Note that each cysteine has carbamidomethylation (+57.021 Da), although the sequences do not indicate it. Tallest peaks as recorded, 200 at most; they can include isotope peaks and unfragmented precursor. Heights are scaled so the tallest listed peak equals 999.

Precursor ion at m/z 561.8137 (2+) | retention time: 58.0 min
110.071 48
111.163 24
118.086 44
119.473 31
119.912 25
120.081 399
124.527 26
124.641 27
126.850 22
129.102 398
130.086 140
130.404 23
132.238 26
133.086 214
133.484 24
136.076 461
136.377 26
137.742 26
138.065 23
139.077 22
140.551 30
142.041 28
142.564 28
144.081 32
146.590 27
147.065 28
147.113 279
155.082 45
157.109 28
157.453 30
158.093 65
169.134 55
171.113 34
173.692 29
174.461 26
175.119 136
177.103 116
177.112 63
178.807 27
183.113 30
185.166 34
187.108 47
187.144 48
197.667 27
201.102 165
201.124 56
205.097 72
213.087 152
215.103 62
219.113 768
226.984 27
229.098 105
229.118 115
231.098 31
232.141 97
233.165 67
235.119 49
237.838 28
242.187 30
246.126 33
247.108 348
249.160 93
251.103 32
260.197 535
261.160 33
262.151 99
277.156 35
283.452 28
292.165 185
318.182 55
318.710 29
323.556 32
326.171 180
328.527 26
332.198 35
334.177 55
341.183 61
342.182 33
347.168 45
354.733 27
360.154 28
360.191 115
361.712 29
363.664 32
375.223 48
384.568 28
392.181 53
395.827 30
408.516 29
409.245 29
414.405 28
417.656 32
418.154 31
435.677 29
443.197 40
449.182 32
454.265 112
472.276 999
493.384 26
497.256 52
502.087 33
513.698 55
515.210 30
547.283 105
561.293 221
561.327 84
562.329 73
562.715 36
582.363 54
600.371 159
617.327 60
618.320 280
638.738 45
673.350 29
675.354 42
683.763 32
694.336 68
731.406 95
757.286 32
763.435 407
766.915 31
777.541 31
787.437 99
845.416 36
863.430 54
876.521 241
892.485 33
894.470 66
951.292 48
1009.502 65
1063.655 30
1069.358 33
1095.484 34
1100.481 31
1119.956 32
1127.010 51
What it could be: {"(+42.01)-GFIYKPDLK": "99%"}
PTMs: acetylation on the N-terminus
Formula: C55H83N11O14
From protein: Fibrillin-1 (FBN1, P35555)
Protein's organism: Homo sapiens
Precursor neutral mass: 1121.613 Da
Peaks accounted for:
m/z 120.081: F immonium
m/z 129.102: y1-18
m/z 130.086: y1-17
m/z 136.076: Y immonium
m/z 147.113: y1
m/z 201.124: internal-DL-28
m/z 213.087: internal-PD
m/z 219.113: a2
m/z 229.098: b2-18
m/z 229.118: internal-DL
m/z 233.165: internal-FI-28
m/z 242.187: y2-18
m/z 247.108: b2
m/z 249.160: internal-IY-28
m/z 260.197: y2
m/z 261.160: internal-FI
m/z 277.156: internal-IY
m/z 292.165: internal-YK
m/z 326.171: internal-PDL
m/z 332.198: a3
m/z 341.183: internal-KPD
m/z 342.182: b3-18
m/z 360.191: b3
m/z 375.223: y3
m/z 454.265: y4-18
m/z 472.276: y4
m/z 582.363: y5-18
m/z 600.371: y5
m/z 763.435: y6
m/z 845.416: b7-18
m/z 863.430: b7
m/z 876.521: y7

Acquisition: This sample is of Homo sapiens origin. Recorded for this sample: clinical group: histologically normal; time: adult; material: testis; extract: SDS-PAGE gel protein fractionation; method: gel fractionation, LTQ Orbitrap Elite; fraction: 01. Cleavage enzyme: trypsin. Fragmentation was done with HCD.